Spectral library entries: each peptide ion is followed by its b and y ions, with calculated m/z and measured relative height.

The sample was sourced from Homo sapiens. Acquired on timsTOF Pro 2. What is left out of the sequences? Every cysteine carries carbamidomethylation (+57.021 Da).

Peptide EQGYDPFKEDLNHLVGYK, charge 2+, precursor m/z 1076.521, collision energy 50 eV
310.176	58 <y2>,
315.130	59 <b3>,
466.266	56 <y4>,
579.350	56 <y5>,
593.220	35 <b5>,
716.409	30 <y6>,
837.341	33 <b7>,
943.536	36 <y8>,
965.436	31 <b8>,
1094.479	100 <b9>,
1209.506	22 <b10>,
1315.700	33 <y11>

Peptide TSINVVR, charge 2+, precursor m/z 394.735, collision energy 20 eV
274.187	33 <y2>,
302.171	28 <b3>,
373.256	39 <y3>,
416.214	29 <b4>,
487.299	85 <y4>,
515.282	32 <b5>,
600.383	72 <y5>,
687.415	100 <y6>

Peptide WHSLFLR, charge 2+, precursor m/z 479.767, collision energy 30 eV
411.178	35 <b3>,
435.271	45 <y3>,
635.388	100 <y5>,
671.330	18 <b5>,
772.446	45 <y6>

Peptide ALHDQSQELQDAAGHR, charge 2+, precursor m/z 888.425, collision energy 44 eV
322.187	27 <b3>,
369.199	50 <y3>,
437.214	56 <b4>,
440.236	79 <y4>,
511.274	61 <y5>,
565.273	100 <b5>,
626.300	61 <y6>,
652.305	65 <b6>,
754.359	58 <y7>,
780.363	44 <b7>,
867.443	59 <y8>,
909.406	40 <b8>,
1022.490	72 <b9>,
1124.544	43 <y10>,
1211.576	55 <y11>,
1265.576	66 <b11>,
1336.613	65 <b12>,
1339.635	38 <y12>,
1407.650	40 <b13>,
1454.662	51 <y13>,
1591.721	39 <y14>

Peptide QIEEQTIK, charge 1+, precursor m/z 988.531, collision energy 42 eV
361.245	37 <y3>,
489.303	100 <y4>,
618.346	40 <y5>,
729.341	37 <b6>,
842.425	36 <b7>